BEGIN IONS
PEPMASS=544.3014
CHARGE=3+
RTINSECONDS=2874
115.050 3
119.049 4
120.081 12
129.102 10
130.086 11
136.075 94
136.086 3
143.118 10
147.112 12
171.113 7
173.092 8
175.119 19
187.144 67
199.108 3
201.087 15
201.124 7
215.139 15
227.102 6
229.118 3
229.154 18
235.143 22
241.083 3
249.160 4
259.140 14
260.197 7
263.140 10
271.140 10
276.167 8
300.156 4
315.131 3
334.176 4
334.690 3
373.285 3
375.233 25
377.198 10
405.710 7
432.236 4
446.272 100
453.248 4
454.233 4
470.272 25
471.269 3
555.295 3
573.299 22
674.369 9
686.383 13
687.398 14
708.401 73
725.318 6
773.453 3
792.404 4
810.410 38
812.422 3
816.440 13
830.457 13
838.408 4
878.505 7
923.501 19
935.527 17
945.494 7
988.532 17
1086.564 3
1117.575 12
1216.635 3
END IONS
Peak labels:
446.272	y4
136.075	imm(Y)
708.401	y6
810.410	b7
375.233	y3
470.272	b3
235.143	internal YV-CO
175.119	y1
923.501	b8
935.527	y9
259.140	y2-NH3
263.140	internal YV
143.118	internal GL-CO
377.198	b6++
276.167	y2
201.124	internal VT
171.113	internal GL
405.710	b7++
878.505	y8
227.102	internal PE
453.248	b3-NH3
334.176	internal GLY
454.233	internal PEGGL
792.404	b7-H2O
1086.564	b9
199.108	internal PE-CO
115.050	internal GG
Rank 1: IK[+114.0429]NPEGGLYVAVTR
Conf.: 0.99
Modifications: a diglycine remnant of ubiquitin on K2 | Monoisotopic mass: 1629.8839 Da | Matched intensity: 60% | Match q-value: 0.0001 | Protein match: NADPH oxidase 2 (Cybb, Q61093) | Protein positions: 160-173 | Taxon: Mus musculus | Measured neutral mass: 1629.882 Da | Order not fixed by the main ion series: I1-N3, P4-E5

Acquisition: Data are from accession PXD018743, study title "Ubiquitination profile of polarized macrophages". Origin (species): Mus musculus. The digest was prepared with trypsin. Fragmentation was carried out by HCD, with Q Exactive as the instrument.